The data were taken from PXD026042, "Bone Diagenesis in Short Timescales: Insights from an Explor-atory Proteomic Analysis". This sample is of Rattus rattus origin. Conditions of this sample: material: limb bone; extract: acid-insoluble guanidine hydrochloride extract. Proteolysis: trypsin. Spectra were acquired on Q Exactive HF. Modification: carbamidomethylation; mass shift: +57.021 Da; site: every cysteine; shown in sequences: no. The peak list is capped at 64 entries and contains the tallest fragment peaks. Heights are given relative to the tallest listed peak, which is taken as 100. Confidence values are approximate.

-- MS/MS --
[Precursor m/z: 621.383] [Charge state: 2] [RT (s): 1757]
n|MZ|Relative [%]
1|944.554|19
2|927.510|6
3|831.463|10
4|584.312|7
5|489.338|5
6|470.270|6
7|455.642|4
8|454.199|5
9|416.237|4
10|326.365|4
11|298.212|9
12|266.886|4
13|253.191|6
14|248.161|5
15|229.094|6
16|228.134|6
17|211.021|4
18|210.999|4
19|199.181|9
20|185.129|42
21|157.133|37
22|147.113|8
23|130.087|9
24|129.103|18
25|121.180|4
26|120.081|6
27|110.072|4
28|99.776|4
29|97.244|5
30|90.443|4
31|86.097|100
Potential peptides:
  ALILNNNKLTK - 99%
Formula: C55H100N16O16 | Monoisotopic mass: 1240.7503 Da | Explained intensity: 78% | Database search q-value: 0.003 | Source protein: Asporin (Aspn, A0A1W2Q6A1) | Precursor neutral mass: 1240.751 Da | Cleavage: one end was not made by the enzyme
Interpreted peaks: 86.097 -> Imm-L/I; 129.103 -> y1-H2O; 130.087 -> y1-NH3; 147.113 -> y1; 157.133 -> a2; 185.129 -> b2; 228.134 -> internal-LN; 229.094 -> internal-NN; 248.161 -> y2; 298.212 -> b3; 416.237 -> y7^2; 470.270 -> internal-NNKL; 489.338 -> y4; 831.463 -> y7; 944.554 -> y8